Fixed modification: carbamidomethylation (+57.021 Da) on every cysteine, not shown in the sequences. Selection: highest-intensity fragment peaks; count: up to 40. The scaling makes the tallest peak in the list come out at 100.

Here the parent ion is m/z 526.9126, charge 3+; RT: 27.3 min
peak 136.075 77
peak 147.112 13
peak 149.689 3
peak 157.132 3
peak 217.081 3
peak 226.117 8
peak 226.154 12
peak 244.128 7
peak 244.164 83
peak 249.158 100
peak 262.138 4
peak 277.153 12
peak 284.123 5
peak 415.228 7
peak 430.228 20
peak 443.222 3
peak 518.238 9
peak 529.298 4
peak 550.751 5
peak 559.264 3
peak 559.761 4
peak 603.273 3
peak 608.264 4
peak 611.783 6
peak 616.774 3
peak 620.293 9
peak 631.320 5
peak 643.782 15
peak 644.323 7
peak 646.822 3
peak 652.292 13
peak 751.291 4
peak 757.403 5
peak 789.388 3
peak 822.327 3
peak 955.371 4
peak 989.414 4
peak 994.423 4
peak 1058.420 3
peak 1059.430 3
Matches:
1. SEKDSM[Oxidation]GAIDVPADK, probability 90%
Chemical formula: C64H107N17O27S; Calculated mass: 1577.7243 Da; Precursor error: -5.3 ppm; Matched intensity: 14%; Bonds covered: 8 of 14; Residues whose order the peaks leave open: S1-E2, K3-G7, P12-A13
Explained peaks: 147.112 is y1 | 262.138 is y2 | 430.228 is y4 | 529.298 is y5 | 644.323 is y6 | 757.403 is y7 | 217.081 is b2 | 751.291 is b7 | 822.327 is b8 | 244.128 is y2-H2O

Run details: Protein cleavage by trypsin. Fragment spectra were generated by HCD and measured on Orbitrap Fusion Lumos.